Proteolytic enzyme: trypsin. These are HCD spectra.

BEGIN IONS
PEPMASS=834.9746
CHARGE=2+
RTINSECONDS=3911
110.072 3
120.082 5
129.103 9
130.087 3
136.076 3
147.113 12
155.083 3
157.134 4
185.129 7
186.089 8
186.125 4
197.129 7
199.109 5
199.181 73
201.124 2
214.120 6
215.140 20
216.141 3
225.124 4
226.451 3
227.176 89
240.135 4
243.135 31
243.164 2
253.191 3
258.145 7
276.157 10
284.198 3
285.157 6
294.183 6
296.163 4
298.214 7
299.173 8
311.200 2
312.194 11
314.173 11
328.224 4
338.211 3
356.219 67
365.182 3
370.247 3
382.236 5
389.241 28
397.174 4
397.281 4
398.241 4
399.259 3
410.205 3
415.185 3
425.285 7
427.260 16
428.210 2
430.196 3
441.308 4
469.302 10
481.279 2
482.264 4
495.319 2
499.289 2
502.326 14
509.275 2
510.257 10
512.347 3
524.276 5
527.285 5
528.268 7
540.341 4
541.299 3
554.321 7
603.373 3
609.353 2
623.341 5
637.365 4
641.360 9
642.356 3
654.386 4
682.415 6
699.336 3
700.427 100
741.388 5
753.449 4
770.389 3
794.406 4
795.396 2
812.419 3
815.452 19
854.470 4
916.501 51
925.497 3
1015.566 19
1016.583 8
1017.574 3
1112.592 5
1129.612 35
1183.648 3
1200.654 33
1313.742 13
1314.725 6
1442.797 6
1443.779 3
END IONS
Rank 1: LLELANVTDPTILEK
Match confidence: 99%
Other contenders: n/a
Modified residues: none
Molecular formula: C75H129N17O25
Calculated monoisotopic mass: 1667.9346 Da
Cleavages seen: 13 of 14
Matched peaks: 147.113 -> y1 | 276.157 -> y2 | 389.241 -> y3 | 502.326 -> y4 | 603.373 -> y5 | 700.427 -> y6 | 815.452 -> y7 | 916.501 -> y8 | 1015.566 -> y9 | 1129.612 -> y10 | 1200.654 -> y11 | 1313.742 -> y12 | 227.176 -> b2 | 356.219 -> b3 | 469.302 -> b4 | 540.341 -> b5 | 654.386 -> b6 | 753.449 -> b7 | 129.103 -> y1-H2O | 130.087 -> y1-NH3 | 258.145 -> y2-H2O | 682.415 -> y6-H2O | 499.289 -> y9-H2O²⁺ | 1112.592 -> y10-NH3 | 338.211 -> b3-H2O | 637.365 -> b6-NH3 | 199.181 -> a2 | 328.224 -> a3 | 441.308 -> a4 | 512.347 -> a5 | 157.134 -> int(LA-CO) | 185.129 -> int(LA) | 186.089 -> int(AN) | 186.125 -> int(NV-CO) | 197.129 -> int(TI-H2O) | 199.109 -> int(PT) | 201.124 -> int(VT) | 214.120 -> int(NV) | 215.140 -> int(TI) | 225.124 -> int(LE-H2O) | 243.135 -> int(LE) | 285.157 -> int(ANV) | 294.183 -> int(PTI-H2O) | 296.163 -> int(ELA-H2O) | 299.173 -> int(LAN) | 312.194 -> int(PTI) | 314.173 -> int(ELA) | 398.241 -> int(LANV) | 415.185 -> int(TDPT) | 427.260 -> int(LELA) | 430.196 -> int(NVTD) | 554.321 -> int(PTILE) | 216.141 -> int(TI) iso1